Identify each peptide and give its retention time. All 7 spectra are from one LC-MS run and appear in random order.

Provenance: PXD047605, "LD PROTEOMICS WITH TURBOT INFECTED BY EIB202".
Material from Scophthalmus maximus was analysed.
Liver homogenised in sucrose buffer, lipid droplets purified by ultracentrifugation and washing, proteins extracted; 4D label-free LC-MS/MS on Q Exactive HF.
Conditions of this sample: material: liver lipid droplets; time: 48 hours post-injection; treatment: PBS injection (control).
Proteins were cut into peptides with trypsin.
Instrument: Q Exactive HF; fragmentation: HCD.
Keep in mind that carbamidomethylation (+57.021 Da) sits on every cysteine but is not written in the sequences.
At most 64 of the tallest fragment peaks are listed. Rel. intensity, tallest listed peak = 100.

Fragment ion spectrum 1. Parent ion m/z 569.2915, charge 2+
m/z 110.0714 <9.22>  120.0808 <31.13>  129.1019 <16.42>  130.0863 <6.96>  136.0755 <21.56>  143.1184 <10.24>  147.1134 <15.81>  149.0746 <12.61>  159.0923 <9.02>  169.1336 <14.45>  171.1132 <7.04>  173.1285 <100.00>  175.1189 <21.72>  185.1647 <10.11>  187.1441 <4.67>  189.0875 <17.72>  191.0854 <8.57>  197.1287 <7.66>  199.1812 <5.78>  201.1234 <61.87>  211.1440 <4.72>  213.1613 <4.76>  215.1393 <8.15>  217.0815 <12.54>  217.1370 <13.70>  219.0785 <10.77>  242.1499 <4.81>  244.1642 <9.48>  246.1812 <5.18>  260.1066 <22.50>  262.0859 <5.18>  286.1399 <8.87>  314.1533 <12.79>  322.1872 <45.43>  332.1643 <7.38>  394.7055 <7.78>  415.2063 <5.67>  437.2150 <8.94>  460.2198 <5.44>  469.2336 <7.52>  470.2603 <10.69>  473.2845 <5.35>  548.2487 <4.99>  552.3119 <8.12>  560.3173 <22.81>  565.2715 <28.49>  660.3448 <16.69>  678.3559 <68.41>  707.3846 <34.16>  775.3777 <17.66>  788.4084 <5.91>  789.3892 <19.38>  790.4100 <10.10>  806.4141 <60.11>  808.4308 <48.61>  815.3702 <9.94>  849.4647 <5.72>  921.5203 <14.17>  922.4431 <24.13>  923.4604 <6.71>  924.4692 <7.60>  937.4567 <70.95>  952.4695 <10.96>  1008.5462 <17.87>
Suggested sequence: SLMQLQDFR
ID confidence: high
Close rivals: n/a
Fragment matches:
immonium F	120.0808
a2	173.1285
y1	175.1189
b2	201.1234
internal-QL	242.1499
internal-MQ	260.1066
b3-H2O	314.1533
y2	322.1872
b3	332.1643
y6-H2O++	394.7055
y3	437.2150
b4	460.2198
y7++	469.2336
y4-NH3	548.2487
y4	565.2715
y5-H2O	660.3448
y5	678.3559
y6-H2O	788.4084
y6-NH3	789.3892
y6	806.4141
y7	937.4567
tR = 42.5 min

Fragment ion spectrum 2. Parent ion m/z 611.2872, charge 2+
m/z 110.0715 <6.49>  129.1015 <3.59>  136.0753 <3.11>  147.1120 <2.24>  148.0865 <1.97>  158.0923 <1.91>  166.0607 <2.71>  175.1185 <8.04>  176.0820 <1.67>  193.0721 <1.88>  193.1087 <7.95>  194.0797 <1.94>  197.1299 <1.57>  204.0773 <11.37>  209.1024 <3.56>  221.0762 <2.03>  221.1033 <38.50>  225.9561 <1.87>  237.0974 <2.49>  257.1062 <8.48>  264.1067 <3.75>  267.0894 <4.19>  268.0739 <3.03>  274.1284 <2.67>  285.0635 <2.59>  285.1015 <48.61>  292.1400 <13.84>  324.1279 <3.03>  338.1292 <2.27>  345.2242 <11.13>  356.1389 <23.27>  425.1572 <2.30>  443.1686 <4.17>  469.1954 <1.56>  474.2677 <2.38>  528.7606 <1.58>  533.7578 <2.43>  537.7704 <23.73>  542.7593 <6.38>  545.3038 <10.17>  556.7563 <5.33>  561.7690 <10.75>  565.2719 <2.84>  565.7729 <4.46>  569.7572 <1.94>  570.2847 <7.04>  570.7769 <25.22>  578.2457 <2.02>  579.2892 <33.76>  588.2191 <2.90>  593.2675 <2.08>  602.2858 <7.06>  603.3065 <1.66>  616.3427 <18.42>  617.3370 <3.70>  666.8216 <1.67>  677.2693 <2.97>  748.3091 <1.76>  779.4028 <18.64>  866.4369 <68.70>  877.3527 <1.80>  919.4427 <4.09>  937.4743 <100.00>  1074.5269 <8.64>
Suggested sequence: M[+15.9949]HASYAAEGLR
ID confidence: high
Close rivals: n/a
Fragment matches:
immonium H	110.0715
immonium Y	136.0753
y1-NH3	158.0923
y1	175.1185
internal-HA	209.1024
b2-CH4SO	221.1033
a2	257.1062
b2-H2O	267.0894
b2	285.1015
b3-CH4SO	292.1400
b3-H2O	338.1292
y3	345.2242
b3	356.1389
b4-H2O	425.1572
b4	443.1686
y4	474.2677
y10-H2O++	528.7606
y10++	537.7704
y5	545.3038
prec-CH4SO++	579.2892
b5-H2O	588.2191
prec-H2O++	602.2858
y6	616.3427
b6	677.2693
b7	748.3091
y7	779.4028
y8	866.4369
b8	877.3527
y9	937.4743
y10	1074.5269
tR = 6.9 min

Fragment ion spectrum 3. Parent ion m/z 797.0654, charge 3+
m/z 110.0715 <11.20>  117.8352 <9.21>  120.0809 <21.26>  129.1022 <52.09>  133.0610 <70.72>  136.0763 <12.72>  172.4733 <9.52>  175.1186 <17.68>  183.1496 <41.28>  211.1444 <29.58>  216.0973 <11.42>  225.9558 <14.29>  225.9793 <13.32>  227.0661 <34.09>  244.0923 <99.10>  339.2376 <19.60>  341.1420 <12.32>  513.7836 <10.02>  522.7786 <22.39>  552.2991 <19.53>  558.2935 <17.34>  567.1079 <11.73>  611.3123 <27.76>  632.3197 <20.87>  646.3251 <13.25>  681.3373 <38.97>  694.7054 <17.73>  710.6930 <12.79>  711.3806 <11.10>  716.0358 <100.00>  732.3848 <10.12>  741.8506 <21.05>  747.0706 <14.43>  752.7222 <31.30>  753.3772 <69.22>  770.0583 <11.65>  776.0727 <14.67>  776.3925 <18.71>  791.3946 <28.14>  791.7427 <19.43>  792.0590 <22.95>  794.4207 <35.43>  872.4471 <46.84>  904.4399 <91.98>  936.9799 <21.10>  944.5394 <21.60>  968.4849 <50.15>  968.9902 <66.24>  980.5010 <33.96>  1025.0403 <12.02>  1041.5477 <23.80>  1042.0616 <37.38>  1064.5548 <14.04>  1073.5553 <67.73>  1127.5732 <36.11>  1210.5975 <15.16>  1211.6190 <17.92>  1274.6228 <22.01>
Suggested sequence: DQPIKPLDHAM[+15.9949]FWIEFVMR
ID confidence: high
Close rivals: n/a
Fragment matches:
immonium H	110.0715
immonium F	120.0809
y1	175.1186
internal-PI-CO	183.1496
internal-PI	211.1444
a2	216.0973
b2-NH3	227.0661
b2	244.0923
internal-PIK	339.2376
b3	341.1420
b9++	522.7786
y4	552.2991
b10++	558.2935
y5	681.3373
y17+++	716.0358
y11++	741.8506
prec-NH3+++	791.3946
y6	794.4207
y14++	904.4399
y15++	968.4849
y15++ isotope	968.9902
y7	980.5010
y16++	1025.0403
y17-CH4SO++	1041.5477
y17-H2O++	1064.5548
y17++	1073.5553
y8	1127.5732
y9	1274.6228
tR = 77.5 min

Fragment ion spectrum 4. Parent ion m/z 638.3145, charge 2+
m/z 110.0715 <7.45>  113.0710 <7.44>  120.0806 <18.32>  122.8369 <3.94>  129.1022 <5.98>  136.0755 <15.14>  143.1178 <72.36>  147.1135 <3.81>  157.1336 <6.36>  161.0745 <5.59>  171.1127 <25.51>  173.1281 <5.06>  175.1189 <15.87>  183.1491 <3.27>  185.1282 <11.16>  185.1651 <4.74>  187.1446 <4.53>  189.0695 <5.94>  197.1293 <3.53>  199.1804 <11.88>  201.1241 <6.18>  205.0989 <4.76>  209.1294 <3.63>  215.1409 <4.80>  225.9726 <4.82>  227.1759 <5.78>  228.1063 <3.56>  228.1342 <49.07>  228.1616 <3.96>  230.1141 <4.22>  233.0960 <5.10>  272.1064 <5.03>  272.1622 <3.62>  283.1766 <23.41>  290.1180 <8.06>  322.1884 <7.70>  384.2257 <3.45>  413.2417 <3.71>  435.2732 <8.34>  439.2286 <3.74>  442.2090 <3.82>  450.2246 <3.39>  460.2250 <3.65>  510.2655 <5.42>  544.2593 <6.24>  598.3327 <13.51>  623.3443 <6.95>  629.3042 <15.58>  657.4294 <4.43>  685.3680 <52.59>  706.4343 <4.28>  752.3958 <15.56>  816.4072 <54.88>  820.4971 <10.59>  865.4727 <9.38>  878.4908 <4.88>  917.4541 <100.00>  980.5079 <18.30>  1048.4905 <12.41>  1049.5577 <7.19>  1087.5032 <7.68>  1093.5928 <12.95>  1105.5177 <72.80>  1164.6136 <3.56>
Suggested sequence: GLGMTMSYLFR
ID confidence: high
Close rivals: n/a
Fragment matches:
immonium F	120.0806
immonium Y	136.0755
a2	143.1178
internal-GM-CO	161.0745
b2	171.1127
y1	175.1189
internal-GM	189.0695
internal-MT-CO	205.0989
b3	228.1342
internal-MT	233.0960
internal-GMT-H2O	272.1064
internal-GMT	290.1180
y2	322.1884
y3	435.2732
b5-H2O	442.2090
y7-H2O++	450.2246
b5	460.2250
y9-H2O++	544.2593
y4	598.3327
prec-H2O++	629.3042
y5	685.3680
y6	816.4072
y7	917.4541
y8	1048.4905
y9-H2O	1087.5032
y9	1105.5177
tR = 63.9 min

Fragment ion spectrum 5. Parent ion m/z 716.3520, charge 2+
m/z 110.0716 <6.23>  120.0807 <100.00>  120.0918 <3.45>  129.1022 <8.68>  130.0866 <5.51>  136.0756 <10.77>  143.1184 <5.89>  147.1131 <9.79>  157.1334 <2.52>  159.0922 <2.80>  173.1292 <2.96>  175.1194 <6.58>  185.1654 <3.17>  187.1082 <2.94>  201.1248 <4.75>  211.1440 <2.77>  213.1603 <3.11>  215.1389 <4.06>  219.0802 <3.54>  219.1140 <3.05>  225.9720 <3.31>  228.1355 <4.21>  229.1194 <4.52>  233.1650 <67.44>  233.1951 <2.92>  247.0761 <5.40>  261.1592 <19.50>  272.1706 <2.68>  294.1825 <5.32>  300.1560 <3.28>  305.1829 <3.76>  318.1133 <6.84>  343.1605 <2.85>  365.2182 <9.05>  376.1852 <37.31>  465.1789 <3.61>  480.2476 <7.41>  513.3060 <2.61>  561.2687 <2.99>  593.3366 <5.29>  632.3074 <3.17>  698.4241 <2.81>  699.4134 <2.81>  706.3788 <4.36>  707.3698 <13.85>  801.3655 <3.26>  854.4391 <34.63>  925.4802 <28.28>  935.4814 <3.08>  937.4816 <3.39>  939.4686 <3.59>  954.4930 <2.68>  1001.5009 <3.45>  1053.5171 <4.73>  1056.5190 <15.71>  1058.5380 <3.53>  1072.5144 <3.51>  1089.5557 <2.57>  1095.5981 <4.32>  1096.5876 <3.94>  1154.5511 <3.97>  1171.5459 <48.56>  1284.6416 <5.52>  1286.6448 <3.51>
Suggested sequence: FLDMAFNLDAFK
ID confidence: high
Close rivals: n/a
Fragment matches:
immonium F	120.0807
y1-H2O	129.1022
y1-NH3	130.0866
y1	147.1131
internal-LD-CO	201.1248
internal-DM-CO	219.0802
internal-AF	219.1140
internal-NL	228.1355
internal-LD	229.1194
a2	233.1650
internal-DM	247.0761
b2	261.1592
y2	294.1825
internal-LDA	300.1560
internal-DMA	318.1133
internal-NLD	343.1605
y3	365.2182
b3	376.1852
internal-DMAF	465.1789
y4	480.2476
y5	593.3366
y6	707.3698
y7	854.4391
y8	925.4802
y9	1056.5190
y10	1171.5459
y11	1284.6416
tR = 77.5 min

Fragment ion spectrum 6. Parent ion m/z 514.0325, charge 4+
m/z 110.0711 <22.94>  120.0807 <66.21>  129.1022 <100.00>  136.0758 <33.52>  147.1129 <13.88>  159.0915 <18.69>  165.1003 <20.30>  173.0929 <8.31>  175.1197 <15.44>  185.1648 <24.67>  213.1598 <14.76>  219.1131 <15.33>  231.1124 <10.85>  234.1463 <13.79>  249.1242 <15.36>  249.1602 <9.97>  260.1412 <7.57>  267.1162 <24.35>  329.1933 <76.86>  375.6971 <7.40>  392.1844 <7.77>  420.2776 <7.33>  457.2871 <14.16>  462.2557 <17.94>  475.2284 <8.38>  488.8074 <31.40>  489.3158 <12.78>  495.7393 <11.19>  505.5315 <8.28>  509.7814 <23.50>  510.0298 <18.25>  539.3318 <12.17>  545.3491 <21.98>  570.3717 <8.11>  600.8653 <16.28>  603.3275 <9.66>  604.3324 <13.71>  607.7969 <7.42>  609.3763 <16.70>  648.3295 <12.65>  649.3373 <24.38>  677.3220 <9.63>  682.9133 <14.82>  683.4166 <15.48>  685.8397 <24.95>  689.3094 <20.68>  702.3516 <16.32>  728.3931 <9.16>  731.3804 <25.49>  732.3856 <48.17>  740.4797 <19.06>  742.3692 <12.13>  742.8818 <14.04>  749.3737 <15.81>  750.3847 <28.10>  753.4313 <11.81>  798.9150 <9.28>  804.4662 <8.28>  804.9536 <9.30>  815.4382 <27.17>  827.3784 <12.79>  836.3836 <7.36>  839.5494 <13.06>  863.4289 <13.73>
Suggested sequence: KDTTNEFQLHVGILKPGR
ID confidence: fairly high
Close rivals: n/a
Fragment matches:
immonium H	110.0711
immonium F	120.0807
y3++	165.1003
b3++	173.0929
y1	175.1197
y3	329.1933
y8++	420.2776
y4	457.2871
y9++	488.8074
prec-NH3++++	509.7814
prec-NH3++++ isotope	510.0298
y10++	545.3491
y5	570.3717
y11-NH3++	600.8653
b10++	607.7969
y11++	609.3763
b11-H2O++	648.3295
b12-NH3++	677.3220
y12++	682.9133
y12++ isotope	683.4166
b12++	685.8397
b6	689.3094
y7	740.4797
b13++	742.3692
b14++	798.9150
y14++	804.4662
b7	836.3836
y8	839.5494
tR = 32.0 min

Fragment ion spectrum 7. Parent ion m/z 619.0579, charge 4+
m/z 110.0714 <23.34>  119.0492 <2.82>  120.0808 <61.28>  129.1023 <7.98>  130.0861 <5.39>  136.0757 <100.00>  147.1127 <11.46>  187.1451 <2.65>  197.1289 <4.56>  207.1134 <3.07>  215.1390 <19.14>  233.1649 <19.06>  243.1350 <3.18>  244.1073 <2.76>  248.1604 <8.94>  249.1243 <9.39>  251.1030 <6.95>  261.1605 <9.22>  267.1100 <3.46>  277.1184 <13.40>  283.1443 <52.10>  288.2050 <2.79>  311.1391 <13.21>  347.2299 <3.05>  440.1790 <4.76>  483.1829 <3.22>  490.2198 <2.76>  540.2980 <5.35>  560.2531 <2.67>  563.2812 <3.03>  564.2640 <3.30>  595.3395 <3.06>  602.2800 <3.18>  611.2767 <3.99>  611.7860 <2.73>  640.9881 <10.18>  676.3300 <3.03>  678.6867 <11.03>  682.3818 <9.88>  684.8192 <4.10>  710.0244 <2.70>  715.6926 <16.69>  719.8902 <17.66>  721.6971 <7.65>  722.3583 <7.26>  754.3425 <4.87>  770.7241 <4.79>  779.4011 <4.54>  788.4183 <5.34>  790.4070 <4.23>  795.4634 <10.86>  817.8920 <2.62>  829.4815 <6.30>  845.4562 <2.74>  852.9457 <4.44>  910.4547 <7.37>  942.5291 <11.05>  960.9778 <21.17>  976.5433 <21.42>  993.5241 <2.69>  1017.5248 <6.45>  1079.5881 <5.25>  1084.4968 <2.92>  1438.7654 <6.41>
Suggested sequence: YFEITDEHPYVHFLSTFVTK
ID confidence: high
Close rivals: n/a
Fragment matches:
immonium H	110.0714
immonium F	120.0808
y1-H2O	129.1023
y1-NH3	130.0861
immonium Y	136.0757
y1	147.1127
internal-IT-CO	187.1451
internal-IT-H2O	197.1289
internal-IT	215.1390
internal-FL-CO	233.1649
internal-EI	243.1350
y2	248.1604
internal-TF	249.1243
internal-FL	261.1605
internal-EH	267.1100
internal-FE	277.1184
a2	283.1443
b2	311.1391
y3	347.2299
b3	440.1790
internal-TDEH	483.1829
y9++	540.2980
b13+++	560.2531
y5	595.3395
y16+++	640.9881
y17+++	678.6867
y6	682.3818
y12++	719.8902
y18+++	721.6971
y19+++	770.7241
y13++	788.4183
y7	795.4634
y14++	852.9457
y15++	910.4547
y8	942.5291
y16++	960.9778
y17++	1017.5248
y9	1079.5881
y12	1438.7654
tR = 67.5 min